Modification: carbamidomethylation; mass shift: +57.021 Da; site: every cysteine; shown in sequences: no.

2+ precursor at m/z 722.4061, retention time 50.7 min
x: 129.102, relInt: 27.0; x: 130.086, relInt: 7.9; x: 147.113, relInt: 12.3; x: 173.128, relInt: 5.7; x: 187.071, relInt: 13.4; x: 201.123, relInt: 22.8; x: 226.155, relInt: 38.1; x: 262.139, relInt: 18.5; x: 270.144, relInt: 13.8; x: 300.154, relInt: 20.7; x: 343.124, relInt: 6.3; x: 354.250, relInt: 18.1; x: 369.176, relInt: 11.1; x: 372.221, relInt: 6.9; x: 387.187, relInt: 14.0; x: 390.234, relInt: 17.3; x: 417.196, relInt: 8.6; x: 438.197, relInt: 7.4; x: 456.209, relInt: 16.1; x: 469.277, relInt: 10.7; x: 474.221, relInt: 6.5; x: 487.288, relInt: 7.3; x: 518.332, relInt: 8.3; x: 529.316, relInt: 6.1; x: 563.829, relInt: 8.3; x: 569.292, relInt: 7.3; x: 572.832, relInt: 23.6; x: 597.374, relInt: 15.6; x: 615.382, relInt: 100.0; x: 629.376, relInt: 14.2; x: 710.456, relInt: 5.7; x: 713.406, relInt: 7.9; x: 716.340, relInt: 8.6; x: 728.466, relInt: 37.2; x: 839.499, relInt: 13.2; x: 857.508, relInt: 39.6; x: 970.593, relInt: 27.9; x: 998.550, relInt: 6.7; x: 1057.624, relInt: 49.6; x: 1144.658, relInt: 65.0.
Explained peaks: 147.113 = y1 +K; 262.139 = y2 +D; 390.234 = y3 +K; 518.332 = y4 +K; 615.382 = y5 +P; 728.466 = y6 +L; 857.508 = y7 +E; 970.593 = y8 +L; 1057.624 = y9 +S; 529.316 = y9²⁺; 1144.658 = y10 +S; 572.832 = y10²⁺; 629.376 = y11²⁺ +I; 187.071 = b2 +AD; 300.154 = b3 +I; 387.187 = b4 +S; 474.221 = b5 +S; 716.340 = b7 +LE; 129.102 = y1-H2O; 130.086 = y1-NH3; 372.221 = y3-H2O; 597.374 = y5-H2O; 710.456 = y6-H2O; 839.499 = y7-H2O; 563.829 = y10-H2O²⁺; 369.176 = b4-H2O; 456.209 = b5-H2O; 569.292 = b6-H2O; 713.406 = prec-H2O²⁺; 173.128 = int IS-CO; 201.123 = int IS; 226.155 = int PK; 354.250 = int PKK; 417.196 = int SSLE; 469.277 = int PKKD
Candidate sequences:
* ADISSLELPKKDK, probability 99%
Mods: none
Chemical formula: C63H110N16O22
Calculated mass: 1442.7981 Da
Bonds covered: 11 of 12
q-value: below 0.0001
From protein: Polymer-forming cytoskeletal family protein (HCBAA847_1383, A0AAI8MN37)
Location: 128-140
Observed mass: 1442.798 Da
Order not fixed by the main ion series: A1-D2

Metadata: The origin of the sample is Helicobacter cinaedi CCUG 18818 = ATCC BAA-847. Sample conditions: strain: ATCC BAA-847. Protease used: trypsin. The spectra were recorded on Q Exactive HF.